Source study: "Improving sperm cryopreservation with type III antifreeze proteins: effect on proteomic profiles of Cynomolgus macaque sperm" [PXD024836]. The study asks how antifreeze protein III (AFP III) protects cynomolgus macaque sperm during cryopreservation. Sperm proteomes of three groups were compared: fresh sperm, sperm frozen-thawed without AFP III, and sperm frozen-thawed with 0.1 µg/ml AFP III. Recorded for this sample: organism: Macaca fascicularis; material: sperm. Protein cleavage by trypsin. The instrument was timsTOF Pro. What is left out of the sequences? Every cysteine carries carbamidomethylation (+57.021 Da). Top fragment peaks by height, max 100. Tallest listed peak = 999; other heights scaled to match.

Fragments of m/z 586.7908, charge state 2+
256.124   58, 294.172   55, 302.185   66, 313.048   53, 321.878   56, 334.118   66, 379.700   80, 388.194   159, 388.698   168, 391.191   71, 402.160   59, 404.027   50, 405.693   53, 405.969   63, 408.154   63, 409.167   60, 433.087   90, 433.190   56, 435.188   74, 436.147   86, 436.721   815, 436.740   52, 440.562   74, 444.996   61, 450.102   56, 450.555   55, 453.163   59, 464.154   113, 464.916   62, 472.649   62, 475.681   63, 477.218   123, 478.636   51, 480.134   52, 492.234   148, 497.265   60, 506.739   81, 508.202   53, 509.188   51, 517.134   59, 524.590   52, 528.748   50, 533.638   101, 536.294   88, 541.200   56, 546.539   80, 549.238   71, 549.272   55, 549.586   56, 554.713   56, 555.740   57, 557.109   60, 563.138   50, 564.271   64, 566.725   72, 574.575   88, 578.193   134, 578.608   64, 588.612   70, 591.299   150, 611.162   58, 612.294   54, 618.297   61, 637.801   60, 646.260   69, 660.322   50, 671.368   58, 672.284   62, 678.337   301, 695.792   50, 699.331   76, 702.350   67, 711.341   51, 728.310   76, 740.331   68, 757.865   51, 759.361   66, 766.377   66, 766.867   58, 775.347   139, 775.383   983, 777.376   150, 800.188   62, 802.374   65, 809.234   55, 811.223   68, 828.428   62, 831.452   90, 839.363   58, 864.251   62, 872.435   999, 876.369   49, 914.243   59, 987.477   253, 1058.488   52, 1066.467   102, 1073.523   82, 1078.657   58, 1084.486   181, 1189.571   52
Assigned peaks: [(872.435, "y8"), (775.383, "y7"), (436.721, "y8++"), (678.337, "y6"), (388.194, "y7++"), (591.299, "y5"), (492.234, "y4"), (1073.523, "y10"), (391.191, "y3"), (564.271, "b6-H2O"), (660.322, "y6-H2O"), (528.748, "y10-NH3++")]
Peptide candidates:
1. VSNPPSVTSER, probability 0.99
Monoisotopic mass: 1171.5833 Da | Precursor mass error: -13.9 ppm | Share of listed intensity explained: 38% | Bonds covered: 7 of 10 | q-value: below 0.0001 | Neutral mass: 1171.567 Da